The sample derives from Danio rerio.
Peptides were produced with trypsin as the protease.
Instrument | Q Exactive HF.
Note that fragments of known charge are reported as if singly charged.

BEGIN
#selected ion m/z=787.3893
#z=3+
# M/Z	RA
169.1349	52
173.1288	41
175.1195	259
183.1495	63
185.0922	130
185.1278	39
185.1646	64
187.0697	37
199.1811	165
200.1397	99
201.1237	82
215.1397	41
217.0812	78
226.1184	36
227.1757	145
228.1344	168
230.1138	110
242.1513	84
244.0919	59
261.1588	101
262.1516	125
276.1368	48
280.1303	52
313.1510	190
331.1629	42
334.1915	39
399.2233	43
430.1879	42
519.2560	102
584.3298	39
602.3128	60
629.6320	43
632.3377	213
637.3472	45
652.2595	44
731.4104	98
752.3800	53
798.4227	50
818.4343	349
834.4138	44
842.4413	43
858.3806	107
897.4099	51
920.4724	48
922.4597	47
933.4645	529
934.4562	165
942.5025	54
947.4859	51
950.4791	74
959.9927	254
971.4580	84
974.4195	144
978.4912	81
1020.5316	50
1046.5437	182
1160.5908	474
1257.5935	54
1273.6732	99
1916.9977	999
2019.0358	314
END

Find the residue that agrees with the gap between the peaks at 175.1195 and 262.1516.
The gap amounts to 87.0321; the matching residue is serine (S) at residue mass 87.0320.

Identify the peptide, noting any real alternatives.
TQSEDINDALLNLDSVLQESR
Match confidence: 99%

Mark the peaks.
[(175.1195, "y1"), (262.1516, "y2"), (519.2560, "y4"), (632.3377, "y5"), (731.4104, "y6"), (818.4343, "y7"), (933.4645, "y8"), (1046.5437, "y9"), (1160.5908, "y10"), (1273.6732, "y11"), (637.3472, "y11²⁺"), (230.1138, "b2"), (974.4195, "b9")]

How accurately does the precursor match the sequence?
m/z calculated: 787.3907. Resulting error: -1.8 ppm.

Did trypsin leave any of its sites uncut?
Missed sites: 0.

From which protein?
Integrin beta-4 isoform X1 (itgb4, A0AC58G6C8), residues 1659 to 1679.

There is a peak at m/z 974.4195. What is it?
The peak at m/z 974.4195 is the ion b9, which here means the first 9 residues (TQSEDINDA), charge 1+.